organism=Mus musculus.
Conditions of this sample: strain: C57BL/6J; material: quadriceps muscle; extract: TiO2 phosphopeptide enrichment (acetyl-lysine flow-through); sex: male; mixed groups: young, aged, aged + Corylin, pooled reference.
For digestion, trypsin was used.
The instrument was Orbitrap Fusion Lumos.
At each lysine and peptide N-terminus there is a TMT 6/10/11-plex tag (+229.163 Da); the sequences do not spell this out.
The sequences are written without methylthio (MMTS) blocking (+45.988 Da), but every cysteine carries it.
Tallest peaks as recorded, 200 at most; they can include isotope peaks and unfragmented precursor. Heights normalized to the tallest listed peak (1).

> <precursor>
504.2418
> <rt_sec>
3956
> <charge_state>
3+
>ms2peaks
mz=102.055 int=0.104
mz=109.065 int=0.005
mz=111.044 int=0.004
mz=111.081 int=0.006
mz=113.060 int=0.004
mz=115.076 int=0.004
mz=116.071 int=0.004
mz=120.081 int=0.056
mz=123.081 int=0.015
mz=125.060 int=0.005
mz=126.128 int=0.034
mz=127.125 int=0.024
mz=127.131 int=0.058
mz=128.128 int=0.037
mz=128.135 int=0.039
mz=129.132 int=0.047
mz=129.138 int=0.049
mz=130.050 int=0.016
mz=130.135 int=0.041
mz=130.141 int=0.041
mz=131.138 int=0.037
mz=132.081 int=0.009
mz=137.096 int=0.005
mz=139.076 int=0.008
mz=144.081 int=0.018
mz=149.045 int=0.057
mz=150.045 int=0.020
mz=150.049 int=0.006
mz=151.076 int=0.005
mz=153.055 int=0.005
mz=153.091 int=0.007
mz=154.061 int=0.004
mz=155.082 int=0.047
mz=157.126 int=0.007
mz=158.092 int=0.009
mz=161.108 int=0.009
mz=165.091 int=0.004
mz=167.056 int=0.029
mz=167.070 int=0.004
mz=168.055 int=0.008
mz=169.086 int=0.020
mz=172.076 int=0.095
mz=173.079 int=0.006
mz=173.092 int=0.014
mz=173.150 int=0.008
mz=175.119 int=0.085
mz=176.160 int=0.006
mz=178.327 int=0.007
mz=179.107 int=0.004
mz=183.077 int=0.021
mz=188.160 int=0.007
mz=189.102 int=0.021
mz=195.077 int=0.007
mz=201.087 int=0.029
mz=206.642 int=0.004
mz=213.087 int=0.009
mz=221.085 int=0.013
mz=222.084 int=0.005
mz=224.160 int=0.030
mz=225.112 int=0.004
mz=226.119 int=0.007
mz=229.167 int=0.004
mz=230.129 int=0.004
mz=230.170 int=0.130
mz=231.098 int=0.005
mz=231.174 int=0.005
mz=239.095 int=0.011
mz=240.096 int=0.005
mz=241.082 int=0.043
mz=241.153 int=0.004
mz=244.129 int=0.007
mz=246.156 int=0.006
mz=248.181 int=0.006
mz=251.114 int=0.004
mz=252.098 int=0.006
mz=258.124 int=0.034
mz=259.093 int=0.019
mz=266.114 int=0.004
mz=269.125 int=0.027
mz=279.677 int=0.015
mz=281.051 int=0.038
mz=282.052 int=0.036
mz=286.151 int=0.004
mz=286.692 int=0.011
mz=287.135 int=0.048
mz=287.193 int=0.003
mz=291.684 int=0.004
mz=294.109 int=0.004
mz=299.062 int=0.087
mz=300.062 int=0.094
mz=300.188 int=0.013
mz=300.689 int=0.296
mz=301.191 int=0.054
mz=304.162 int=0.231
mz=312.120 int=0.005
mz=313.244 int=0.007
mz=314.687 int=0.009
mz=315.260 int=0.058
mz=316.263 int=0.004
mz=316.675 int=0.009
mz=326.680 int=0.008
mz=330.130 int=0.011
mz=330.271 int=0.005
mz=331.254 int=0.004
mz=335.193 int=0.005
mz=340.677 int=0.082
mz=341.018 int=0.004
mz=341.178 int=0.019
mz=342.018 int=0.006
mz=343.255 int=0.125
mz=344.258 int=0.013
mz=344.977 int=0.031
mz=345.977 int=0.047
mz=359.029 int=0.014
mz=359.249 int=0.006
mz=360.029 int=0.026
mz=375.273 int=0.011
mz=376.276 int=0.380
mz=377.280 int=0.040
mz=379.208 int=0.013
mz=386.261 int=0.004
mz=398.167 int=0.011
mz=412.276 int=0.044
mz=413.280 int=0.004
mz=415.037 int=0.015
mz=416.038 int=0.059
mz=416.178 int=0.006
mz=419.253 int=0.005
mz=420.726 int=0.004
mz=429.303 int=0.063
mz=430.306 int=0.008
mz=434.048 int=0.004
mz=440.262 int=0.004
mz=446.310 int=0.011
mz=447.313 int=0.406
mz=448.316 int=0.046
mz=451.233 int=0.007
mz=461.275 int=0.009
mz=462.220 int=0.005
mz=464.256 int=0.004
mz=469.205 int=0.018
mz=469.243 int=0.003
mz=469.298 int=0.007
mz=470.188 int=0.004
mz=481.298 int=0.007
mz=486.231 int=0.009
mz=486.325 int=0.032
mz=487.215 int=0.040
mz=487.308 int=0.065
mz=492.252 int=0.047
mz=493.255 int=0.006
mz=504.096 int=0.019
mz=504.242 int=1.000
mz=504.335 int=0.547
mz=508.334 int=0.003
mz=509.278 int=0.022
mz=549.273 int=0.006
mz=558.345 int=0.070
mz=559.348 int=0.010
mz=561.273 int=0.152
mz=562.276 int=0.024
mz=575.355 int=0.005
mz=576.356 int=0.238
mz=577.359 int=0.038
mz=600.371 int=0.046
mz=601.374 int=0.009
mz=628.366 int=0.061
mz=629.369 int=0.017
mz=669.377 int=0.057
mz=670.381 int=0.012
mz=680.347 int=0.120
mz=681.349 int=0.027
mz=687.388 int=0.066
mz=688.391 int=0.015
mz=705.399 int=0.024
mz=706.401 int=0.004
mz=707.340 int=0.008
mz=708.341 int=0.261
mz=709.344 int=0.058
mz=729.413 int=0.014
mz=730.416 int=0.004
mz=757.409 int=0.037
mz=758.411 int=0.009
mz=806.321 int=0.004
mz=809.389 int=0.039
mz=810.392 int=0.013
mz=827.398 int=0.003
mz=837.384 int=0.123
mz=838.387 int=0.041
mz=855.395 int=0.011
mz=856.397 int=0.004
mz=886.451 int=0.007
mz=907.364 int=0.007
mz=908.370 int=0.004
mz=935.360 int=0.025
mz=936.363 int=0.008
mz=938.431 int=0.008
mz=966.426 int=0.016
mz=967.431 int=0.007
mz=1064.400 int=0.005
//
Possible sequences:
- ICS(ph)FEEAK (99%)
PTMs: phosphorylation on S3 | Formula: C57[13C]8H106N11[15N]2O21PS2 | Theoretical neutral mass: 1509.7014 Da | Mass error: +1.4 ppm | Share of listed intensity explained: 55% | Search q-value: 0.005 | From protein: Serine/threonine-protein phosphatase 2B catalytic subunit beta isoform (Ppp3cb, P48453) | Location: 477-484 | Order not shown by the fragments: S3-F4
Assigned peaks: 102.055 (imm E), 120.081 (imm F), 126.128 (tag reporter), 127.125 (tag reporter), 127.131 (tag reporter), 128.128 (tag reporter), 128.135 (tag reporter), 129.132 (tag reporter), 129.138 (tag reporter), 130.135 (tag reporter), 130.141 (tag reporter), 131.138 (tag reporter), 173.092 (int EA-CO), 183.077 (int EA-H2O), 201.087 (int EA), 224.160 (y2++), 230.170 (tag ion), 231.098 (int EE-CO), 231.174 (tag ion iso1), 241.082 (int EE-H2O), 259.093 (int EE), 279.677 (y3-H2O++), 312.120 (int EEA-H2O), 315.260 (a1), 316.263 (a1 iso1), 330.130 (int EEA), 343.255 (b1), 344.258 (b1 iso1), 359.249 (y1-NH3), 376.276 (y1), 377.280 (y1 iso1), 429.303 (y2-H2O), 430.306 (y2-H2O iso1), 447.313 (y2), 448.316 (y2 iso1), 464.256 (a2), 492.252 (b2), 493.255 (b2 iso1), 504.242 (parent+++), 558.345 (y3-H2O), 559.348 (y3-H2O iso1), 561.273 (b3-H3PO4), 562.276 (b3-H3PO4 iso1), 576.356 (y3), 577.359 (y3 iso1), 687.388 (y4-H2O), 688.391 (y4-H2O iso1), 705.399 (y4), 706.401 (y4 iso1), 708.341 (b4-H3PO4), 709.344 (b4-H3PO4 iso1), 806.321 (b4), 837.384 (b5-H3PO4), 838.387 (b5-H3PO4 iso1), 907.364 (a5), 908.370 (a5 iso1), 935.360 (b5), 936.363 (b5 iso1), 966.426 (b6-H3PO4), 967.431 (b6-H3PO4 iso1), 1064.400 (b6)